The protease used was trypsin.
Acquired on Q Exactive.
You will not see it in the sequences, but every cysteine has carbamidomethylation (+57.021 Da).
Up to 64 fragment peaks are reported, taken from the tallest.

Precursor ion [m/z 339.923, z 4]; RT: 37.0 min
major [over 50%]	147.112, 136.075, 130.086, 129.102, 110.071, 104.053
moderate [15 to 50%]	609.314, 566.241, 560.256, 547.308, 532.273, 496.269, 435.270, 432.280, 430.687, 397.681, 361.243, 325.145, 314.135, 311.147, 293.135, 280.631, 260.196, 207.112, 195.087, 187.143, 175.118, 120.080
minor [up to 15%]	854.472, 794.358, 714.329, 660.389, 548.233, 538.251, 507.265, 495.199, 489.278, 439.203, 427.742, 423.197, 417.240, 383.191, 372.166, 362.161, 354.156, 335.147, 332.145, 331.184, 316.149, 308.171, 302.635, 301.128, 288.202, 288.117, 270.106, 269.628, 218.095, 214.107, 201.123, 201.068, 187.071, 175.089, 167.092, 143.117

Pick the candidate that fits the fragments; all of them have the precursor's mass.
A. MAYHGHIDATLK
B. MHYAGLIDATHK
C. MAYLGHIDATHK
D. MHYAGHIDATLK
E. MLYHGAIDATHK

The answer is A, MAYHGHIDATLK. Totals of matched b and y ions: 10 for A, 3 for B, 3 for C, 8 for D and 1 for E.

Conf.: 99%
Fragment ions:
  104.053 immonium M
  110.071 immonium H
  129.102 y1-H2O
  130.086 y1-NH3
  136.075 immonium Y
  147.112 y1
  167.092 int. HG-CO
  175.089 a2
  187.071 int. DA
  195.087 int. HG
  260.196 y2
  270.106 int. DAT-H2O
  288.117 int. DAT
  301.128 int. YH
  308.171 int. GHI
  331.184 y9+++
  332.145 int. HGH
  361.243 y3
  372.166 int. AYH
  423.197 int. GHID
  427.742 y8++
  432.280 y4
  496.269 y9++
  547.308 y5
  660.389 y6
  854.472 y8